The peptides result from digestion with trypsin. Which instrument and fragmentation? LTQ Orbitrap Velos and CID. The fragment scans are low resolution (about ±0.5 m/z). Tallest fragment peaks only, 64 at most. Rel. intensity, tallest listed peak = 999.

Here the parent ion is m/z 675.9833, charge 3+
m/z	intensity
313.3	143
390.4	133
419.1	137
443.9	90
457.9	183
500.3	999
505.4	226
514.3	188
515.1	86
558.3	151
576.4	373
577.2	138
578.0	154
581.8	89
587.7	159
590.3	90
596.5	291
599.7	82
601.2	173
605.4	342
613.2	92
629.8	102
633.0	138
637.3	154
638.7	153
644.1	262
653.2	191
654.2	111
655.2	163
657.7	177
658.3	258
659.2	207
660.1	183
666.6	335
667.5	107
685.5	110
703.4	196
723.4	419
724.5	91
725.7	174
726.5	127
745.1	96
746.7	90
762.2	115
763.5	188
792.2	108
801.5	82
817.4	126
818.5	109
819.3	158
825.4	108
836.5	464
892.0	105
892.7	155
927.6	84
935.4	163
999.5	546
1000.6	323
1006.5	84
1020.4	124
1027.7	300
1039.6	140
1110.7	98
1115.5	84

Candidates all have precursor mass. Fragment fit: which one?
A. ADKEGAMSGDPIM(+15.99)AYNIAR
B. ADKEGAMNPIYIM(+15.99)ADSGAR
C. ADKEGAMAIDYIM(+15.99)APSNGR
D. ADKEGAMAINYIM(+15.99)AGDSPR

Answer: B
Ion matches (b and y): 6 for A, 19 for B, 5 for C and 4 for D.

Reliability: very strong, 99%
Fragment ions: 390.4 -> y4, 457.9 -> b9²⁺, 500.3 -> y9²⁺, 505.4 -> y5, 514.3 -> b10²⁺, 558.3 -> y6-H2O, 576.4 -> y6, 577.2 -> y6 iso1, 605.4 -> y11²⁺, 703.4 -> b7, 723.4 -> y7, 724.5 -> y7 iso1, 763.5 -> y14²⁺, 792.2 -> y15²⁺, 817.4 -> b8, 836.5 -> y8, 999.5 -> y9, 1000.6 -> y9 iso1, 1027.7 -> b10